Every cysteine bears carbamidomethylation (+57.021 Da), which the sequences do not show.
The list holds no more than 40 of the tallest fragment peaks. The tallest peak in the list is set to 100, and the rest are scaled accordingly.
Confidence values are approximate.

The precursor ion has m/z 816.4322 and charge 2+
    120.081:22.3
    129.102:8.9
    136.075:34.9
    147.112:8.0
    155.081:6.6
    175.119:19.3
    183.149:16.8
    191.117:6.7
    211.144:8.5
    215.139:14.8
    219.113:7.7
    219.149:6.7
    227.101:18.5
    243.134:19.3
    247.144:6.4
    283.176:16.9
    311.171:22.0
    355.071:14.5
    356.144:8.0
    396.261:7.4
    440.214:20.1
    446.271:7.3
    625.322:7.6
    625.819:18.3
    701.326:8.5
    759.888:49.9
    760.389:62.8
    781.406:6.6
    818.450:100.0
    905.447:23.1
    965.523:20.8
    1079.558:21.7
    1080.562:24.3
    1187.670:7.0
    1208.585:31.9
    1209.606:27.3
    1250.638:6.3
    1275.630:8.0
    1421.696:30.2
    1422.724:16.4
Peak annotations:
120.081  immonium F
155.081  int. PG
175.119  y1
183.149  a2
211.144  b2
311.171  int. PGGV
440.214  int. PGGVQ[+0.9840]
446.271  y4
759.888  y14²⁺
760.389  y14²⁺+i
818.450  y7
965.523  y8
1079.558  y9
1080.562  y9+i
Top hit: LPGGVQ[+0.9840]NFPQFSALR - 70%; alternatively LPGGVQN[+0.9840]FPQFSALR - 25%
The fragments leave the site open.
Organism: Homo sapiens

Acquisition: The sample material stems from Homo sapiens. The protease used was trypsin. The experiment used HCD for fragmentation.